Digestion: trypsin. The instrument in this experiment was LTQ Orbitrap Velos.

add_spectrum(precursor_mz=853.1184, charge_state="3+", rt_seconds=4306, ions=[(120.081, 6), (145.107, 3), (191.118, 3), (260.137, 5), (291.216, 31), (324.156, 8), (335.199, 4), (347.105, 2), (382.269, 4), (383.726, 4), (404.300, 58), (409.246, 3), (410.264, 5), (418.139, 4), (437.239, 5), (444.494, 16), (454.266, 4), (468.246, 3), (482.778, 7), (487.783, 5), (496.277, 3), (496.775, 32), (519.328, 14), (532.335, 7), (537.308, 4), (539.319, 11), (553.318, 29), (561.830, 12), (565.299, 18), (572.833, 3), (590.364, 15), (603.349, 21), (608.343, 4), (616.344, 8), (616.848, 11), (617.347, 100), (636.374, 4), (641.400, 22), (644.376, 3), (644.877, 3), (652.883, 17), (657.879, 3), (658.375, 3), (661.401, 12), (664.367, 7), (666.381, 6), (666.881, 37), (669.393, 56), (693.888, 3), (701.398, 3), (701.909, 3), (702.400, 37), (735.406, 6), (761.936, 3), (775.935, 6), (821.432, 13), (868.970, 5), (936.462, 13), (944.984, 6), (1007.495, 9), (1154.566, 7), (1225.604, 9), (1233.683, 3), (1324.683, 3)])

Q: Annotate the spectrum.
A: y1 +K(itraq4) at 291.216, y2 +I at 404.300, y3 +D at 519.328, y4 +A at 590.364, y5 +A at 661.401, y6 +C(cam) at 821.432, y7 +D at 936.462, y8 +A at 1007.495, y9 +F at 1154.566, y10 +A at 1225.604, y11 +V at 1324.683, y16^2 at 944.984, b1 +(itraq4)-D at 260.137, b2 +K(itraq4) at 532.335, b3 +H at 669.393, b3^2 at 335.199, b4^2 +P at 383.726, b6^2 +PE at 496.775, b7^2 +L at 553.318, b8 +Q at 1233.683, b8^2 at 617.347, b9^2 +V at 666.881, b10^2 +A at 702.400, b11^2 +F at 775.935, b13^2 +AD at 868.970, y5-NH3 at 644.376, b8-H2O^2 at 608.343, b9-H2O^2 at 657.879, b10-NH3^2 at 693.888, a3 at 641.400, internal PPE at 324.156, internal ADC(cam) at 347.105, internal K(itraq4)H-CO at 382.269, internal K(itraq4)H at 410.264, internal ADC(cam)A at 418.139, internal PPEL at 437.239, internal PELQ at 468.246, internal PPELQ at 565.299, internal PPELQV at 664.367, imm. F at 120.081, tag ion at 145.107, b9-H2O^2 isotope at 658.375

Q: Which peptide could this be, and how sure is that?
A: (itraq4)-DK(itraq4)HPPELQVAFADC(cam)AADIK(itraq4) 99%

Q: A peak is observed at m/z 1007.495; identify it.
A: Ion y8 is the peak at m/z 1007.495: the last 8 residues (ADCAADIK), charge 1+.

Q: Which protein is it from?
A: Small ribosomal subunit protein mS39 (PTCD3, Q96EY7), residues 538 to 556.

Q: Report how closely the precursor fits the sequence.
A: Theoretical m/z = 853.1197, thus error = -1.5 ppm.

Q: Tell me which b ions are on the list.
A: b1, b2, b3, b4, b6, b7, b8, b9, b10, b11 and b13.